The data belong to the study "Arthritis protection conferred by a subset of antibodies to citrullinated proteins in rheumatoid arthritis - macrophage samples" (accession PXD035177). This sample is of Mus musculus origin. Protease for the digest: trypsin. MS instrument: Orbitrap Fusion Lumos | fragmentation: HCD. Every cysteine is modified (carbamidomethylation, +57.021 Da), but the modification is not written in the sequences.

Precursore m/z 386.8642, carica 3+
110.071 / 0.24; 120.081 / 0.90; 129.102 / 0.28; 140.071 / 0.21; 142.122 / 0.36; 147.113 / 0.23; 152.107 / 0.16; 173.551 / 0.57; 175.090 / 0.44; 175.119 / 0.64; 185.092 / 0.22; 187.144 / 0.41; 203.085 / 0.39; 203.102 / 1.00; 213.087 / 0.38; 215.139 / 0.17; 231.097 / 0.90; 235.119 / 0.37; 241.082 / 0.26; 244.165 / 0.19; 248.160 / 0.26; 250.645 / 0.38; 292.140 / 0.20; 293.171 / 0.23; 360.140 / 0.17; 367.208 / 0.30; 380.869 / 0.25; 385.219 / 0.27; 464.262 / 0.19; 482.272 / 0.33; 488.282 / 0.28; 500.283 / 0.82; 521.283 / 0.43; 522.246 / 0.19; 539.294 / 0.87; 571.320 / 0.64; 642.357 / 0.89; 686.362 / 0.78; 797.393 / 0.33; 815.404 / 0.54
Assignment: LTEEFGPHTK
ID confidence: 0.99
Molecular formula: C52H79N13O17
Mass error: -0.8 ppm
Intensity explained: 41%
Cleavages seen: 8 of 9
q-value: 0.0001
Protein match: Nck-associated protein 1-like (Nckap1l, Q8K1X4)
Residues: 190-199
Neutral mass: 1157.571 Da
Peak annotations: 110.071 = imm. H, 120.081 = imm. F, 129.102 = y1-H2O, 147.113 = y1, 187.144 = a2, 215.139 = b2, 248.160 = y2, 292.140 = GPH internal, 360.140 = TEE internal, 367.208 = y3-H2O, 385.219 = y3, 464.262 = y4-H2O, 482.272 = y4, 521.283 = y5-H2O, 539.294 = y5, 686.362 = y6, 797.393 = y7-H2O, 815.404 = y7